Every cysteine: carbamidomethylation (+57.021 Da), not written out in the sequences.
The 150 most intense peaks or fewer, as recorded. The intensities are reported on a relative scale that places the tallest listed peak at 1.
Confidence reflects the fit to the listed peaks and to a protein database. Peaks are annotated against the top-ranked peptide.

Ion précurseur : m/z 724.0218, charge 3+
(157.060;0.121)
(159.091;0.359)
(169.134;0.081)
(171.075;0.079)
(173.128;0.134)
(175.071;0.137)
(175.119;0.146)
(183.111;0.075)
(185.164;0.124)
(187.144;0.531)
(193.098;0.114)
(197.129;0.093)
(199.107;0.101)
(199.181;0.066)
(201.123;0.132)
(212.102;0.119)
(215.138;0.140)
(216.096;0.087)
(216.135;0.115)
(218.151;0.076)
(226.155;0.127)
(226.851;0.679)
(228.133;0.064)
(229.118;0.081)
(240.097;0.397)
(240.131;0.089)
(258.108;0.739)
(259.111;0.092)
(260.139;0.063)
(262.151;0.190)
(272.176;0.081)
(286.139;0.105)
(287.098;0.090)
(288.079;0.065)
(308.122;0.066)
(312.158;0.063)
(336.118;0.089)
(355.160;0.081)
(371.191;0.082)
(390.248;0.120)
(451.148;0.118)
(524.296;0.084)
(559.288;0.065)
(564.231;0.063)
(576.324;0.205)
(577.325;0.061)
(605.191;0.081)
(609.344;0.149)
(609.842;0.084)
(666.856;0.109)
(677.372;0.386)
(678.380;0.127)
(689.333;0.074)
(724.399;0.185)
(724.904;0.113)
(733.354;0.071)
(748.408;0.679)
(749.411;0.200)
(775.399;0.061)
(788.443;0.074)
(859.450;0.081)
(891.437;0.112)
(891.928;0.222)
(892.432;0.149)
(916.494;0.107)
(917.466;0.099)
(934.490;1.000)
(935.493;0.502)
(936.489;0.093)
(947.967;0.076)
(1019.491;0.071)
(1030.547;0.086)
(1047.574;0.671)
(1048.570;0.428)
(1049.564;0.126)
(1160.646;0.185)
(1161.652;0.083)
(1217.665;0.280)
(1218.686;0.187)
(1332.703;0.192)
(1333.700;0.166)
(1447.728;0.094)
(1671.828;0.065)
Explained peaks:
- 175.119: y1 +R
- 262.151: y2 +S
- 390.248: y3 +K
- 576.324: y4 +W
- 677.372: y5 +T
- 748.408: y6 +A
- 934.490: y7 +W
- 1047.574: y8 +I
- 524.296: y8^2
- 1160.646: y9 +I
- 1217.665: y10 +G
- 609.344: y10^2
- 1332.703: y11 +N[Deamidated]
- 666.856: y11^2
- 1447.728: y12 +D
- 891.437: y15^2 +NGY
- 947.967: y16^2 +L
- 175.071: b2 +SS
- 917.466: y7-NH3
- 1030.547: y8-NH3
- 157.060: b2-H2O
- 258.108: b3-H2O
- 371.191: b4-H2O
- 187.144: int(TL-CO)
- 197.129: int(TL-H2O)
- 215.138: int(TL)
- 216.135: int(KS)
- 228.133: int(LN)
- 286.139: int(N[Deamidated]GI)
- 336.118: int(GYD)
- 451.148: int(GYDN[Deamidated])
- 159.091: imm W
- 259.111: b3-H2O M+1
- 577.325: y4 M+1
- 609.842: y10^2 M+1
- 678.380: y5 M+1
- 749.411: y6 M+1
- 935.493: y7 M+1
- 936.489: y7 M+2
- 1048.570: y8 M+1
- 1049.564: y8 M+2
- 1161.652: y9 M+1
- 1333.700: y11 M+1
Shortlist:
- SSTLNGYDN[Deamidated]GIIWATWKSR [99%]
PTMs: deamidation on N9 | Elemental formula: C97H144N26O31 | Monoisotopic mass: 2169.0491 Da | Error: -2.5 ppm | Intensity explained: 67% | Bond coverage: 15 of 18 | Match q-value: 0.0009 | Source protein: Fibrinogen gamma chain (FGG, F6W2Y1) | Residues: 390-408 | Precursor neutral mass: 2169.044 Da | Residues the ladder does not order: N5-Y7

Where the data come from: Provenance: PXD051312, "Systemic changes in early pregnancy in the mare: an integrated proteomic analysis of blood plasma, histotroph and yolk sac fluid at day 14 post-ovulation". The biological source of the sample is Equus caballus. Conditions of this sample: health: non-pregnant; time: day 14 post-ovulation. Proteolysis was carried out with trypsin. Precursors were fragmented using HCD.